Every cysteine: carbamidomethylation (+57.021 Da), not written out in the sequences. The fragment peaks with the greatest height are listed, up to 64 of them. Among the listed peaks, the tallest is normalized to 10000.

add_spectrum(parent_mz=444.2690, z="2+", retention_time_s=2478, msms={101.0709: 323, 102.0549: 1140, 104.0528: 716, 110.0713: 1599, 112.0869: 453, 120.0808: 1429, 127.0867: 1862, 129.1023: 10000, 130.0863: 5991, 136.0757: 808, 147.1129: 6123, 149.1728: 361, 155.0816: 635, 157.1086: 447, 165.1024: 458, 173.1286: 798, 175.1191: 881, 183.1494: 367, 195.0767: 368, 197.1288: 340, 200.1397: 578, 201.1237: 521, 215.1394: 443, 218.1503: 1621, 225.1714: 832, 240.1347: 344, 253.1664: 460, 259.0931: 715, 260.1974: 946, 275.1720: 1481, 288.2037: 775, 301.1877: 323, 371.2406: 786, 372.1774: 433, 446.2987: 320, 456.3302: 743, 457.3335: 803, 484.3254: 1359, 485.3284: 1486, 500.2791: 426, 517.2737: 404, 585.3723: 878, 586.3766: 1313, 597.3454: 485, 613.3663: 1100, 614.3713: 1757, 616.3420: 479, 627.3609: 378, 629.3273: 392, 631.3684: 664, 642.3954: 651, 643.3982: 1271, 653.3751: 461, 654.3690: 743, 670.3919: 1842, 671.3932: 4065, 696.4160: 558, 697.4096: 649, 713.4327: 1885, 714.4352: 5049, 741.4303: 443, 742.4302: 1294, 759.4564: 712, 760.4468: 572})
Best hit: RLTLEGAK
Conf.: secure
Elemental formula: C38H70N12O12 | Precursor error: -0.2 ppm | Matched intensity: 48% | Bonds covered: 5 of 7 | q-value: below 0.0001 | Protein's organism: Fusobacterium nucleatum | Observed mass: 886.523 Da | Stretches of unproven order: R1-T3
Assigned peaks: y1-H2O at 129.1023; y1 at 147.1129; y1-NH3 at 130.0863; a7 at 713.4327; b6 at 670.3919; y2 at 218.1503; y3 at 275.1720; b4 at 484.3254; immonium E at 102.0549; b5 at 613.3663; a5 at 585.3723; b3 at 371.2406; a4 at 456.3302; a6 at 642.3954; y2-H2O at 200.1397; y2-NH3 at 201.1237; b2-NH3 at 253.1664; immonium R-NH3 at 112.0869; b7 at 741.4303

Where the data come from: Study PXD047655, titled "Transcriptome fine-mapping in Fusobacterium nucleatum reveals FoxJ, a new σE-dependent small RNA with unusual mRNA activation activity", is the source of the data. Sample species: Fusobacterium nucleatum subsp. nucleatum ATCC 23726. Experimental condition: strain: ATCC 23726; material: cells; genome: NZ_CP028109.1. Peptides were generated by digestion with trypsin. Fragmentation: HCD; instrument: Orbitrap Fusion.